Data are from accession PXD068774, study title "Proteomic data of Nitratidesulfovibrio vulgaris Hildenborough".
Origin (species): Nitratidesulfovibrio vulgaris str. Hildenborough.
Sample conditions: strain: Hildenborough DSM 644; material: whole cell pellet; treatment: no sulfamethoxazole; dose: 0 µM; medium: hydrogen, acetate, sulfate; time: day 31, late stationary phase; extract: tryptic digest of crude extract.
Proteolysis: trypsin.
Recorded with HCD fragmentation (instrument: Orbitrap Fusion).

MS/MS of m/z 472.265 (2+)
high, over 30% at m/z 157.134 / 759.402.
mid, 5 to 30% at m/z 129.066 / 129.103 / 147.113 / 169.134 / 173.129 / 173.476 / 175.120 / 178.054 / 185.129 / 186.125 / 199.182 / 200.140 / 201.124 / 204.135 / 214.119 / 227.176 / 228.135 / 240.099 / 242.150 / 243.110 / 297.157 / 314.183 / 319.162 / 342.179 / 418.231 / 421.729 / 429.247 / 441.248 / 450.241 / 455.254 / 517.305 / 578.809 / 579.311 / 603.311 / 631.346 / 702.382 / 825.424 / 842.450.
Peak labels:
* 147.113 = y1
* 204.135 = y2
* 319.162 = y3
* 418.231 = y4
* 517.305 = y5
* 631.346 = y6
* 702.382 = y7
* 759.402 = y8
* 185.129 = b2
* 242.150 = b3
* 129.103 = y1-H2O
* 186.125 = y2-H2O
* 157.134 = a2
* 129.066 = int(GA)
* 214.119 = int(NV)
* 243.110 = int(GAN)
* 342.179 = int(GANV)
Sequence: ALGANVVDGK [confident, 99%]
Modifications: none; Formula: C40H70N12O14; Explained intensity: 61%; Bonds covered: 8 of 9; Specificity: one end was not made by the enzyme